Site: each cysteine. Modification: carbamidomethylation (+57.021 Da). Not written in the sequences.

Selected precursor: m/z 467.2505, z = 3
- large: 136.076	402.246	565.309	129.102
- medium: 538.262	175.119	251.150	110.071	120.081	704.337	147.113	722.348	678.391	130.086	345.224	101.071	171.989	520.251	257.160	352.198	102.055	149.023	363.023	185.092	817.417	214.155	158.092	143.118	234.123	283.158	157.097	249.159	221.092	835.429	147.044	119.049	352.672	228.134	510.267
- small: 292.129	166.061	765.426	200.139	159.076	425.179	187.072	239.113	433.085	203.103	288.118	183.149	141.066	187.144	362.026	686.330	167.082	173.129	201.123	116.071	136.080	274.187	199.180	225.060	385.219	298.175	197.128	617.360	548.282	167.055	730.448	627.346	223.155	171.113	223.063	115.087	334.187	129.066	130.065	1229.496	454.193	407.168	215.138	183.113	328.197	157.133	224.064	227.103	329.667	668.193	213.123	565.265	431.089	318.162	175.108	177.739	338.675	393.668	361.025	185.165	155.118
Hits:
1. LHTGEPSLYGAVR 99%
Formula: C62H98N18O19 | Matched intensity: 73% | Cleavages seen: 10 of 12 | Protein: Precorrin-4 C(11)-methyltransferase (cobM, C7GA35) | Residues: 78-90 | Organism: Roseburia intestinalis | Precursor neutral mass: 1398.730 Da
Peaks accounted for: 101.071 int. GA-CO, 102.055 E immonium, 110.071 H immonium, 129.066 int. GA, 136.076 Y immonium, 141.066 int. TG-H2O, 143.118 int. AV-CO, 157.097 int. PS-CO, 158.092 y1-NH3, 159.076 int. TG, 167.082 int. PS-H2O, 171.113 int. AV, 173.129 int. SL-CO, 175.119 y1, 183.113 int. SL-H2O, 185.092 int. PS, 187.072 int. GE, 201.123 int. SL, 221.092 int. YG, 223.155 a2, 227.103 int. EP, 228.134 int. GAV, 239.113 int. HT, 251.150 b2, 257.160 y2-NH3, 274.187 y2, 283.158 y5^2, 288.118 int. TGE, 292.129 int. YGA, 298.175 int. PSL, 318.162 b6^2, 328.197 y3-NH3, 334.187 b3-H2O, 345.224 y3, 352.198 b3, 352.672 b7-H2O^2, 385.219 y4-NH3, 402.246 y4, 425.179 int. HTGE, 510.267 a5, 520.251 b5-H2O, 538.262 b5, 548.282 y5-NH3, 565.309 y5, 678.391 y6, 704.337 b7-H2O, 722.348 b7, 765.426 y7, 817.417 b8-H2O, 835.429 b8

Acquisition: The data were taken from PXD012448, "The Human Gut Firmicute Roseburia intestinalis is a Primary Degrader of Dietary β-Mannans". The sample analysed here came from Roseburia intestinalis L1-82. Conditions of this sample: strain: L1-82; genome: PRJNA30005; medium: YCFA with 0.5% acetylated galactoglucomannan; time: mid-exponential phase. Digested with trypsin. Fragmentation was carried out by HCD, with Q Exactive as the instrument.